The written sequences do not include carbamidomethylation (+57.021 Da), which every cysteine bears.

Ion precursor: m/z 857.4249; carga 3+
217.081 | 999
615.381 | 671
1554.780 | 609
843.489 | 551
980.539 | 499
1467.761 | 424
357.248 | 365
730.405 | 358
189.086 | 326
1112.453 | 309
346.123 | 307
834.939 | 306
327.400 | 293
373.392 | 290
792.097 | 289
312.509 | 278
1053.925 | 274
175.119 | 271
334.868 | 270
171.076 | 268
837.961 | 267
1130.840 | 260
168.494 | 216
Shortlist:
#1 TDEASGQTIISGMGELHLDILVDR | 90%
Mods: none | Chemical formula: C108H180N30O40S | Precursor mass error: -6.4 ppm | Cleavages seen: 9 of 23 | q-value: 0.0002 | Species: Flavobacterium johnsoniae
Fragment matches: y(1) at 175.12, a(2) at 189.09, b(2) at 217.08, b(3) at 346.12, y(5) at 615.38, y(6) at 730.41, y(7) at 843.49, y(8) at 980.54, y(13) at 1467.76, y(14) at 1554.78

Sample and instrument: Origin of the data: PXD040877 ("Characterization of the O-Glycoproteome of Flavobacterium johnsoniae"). Sample organism: Flavobacterium johnsoniae UW101. Conditions of this sample: strain: UW101; material: soluble fraction; extract: SDS-PAGE gel bands, trypsin digest. Enzyme used for proteolysis: trypsin. Instrument = Orbitrap Fusion Lumos.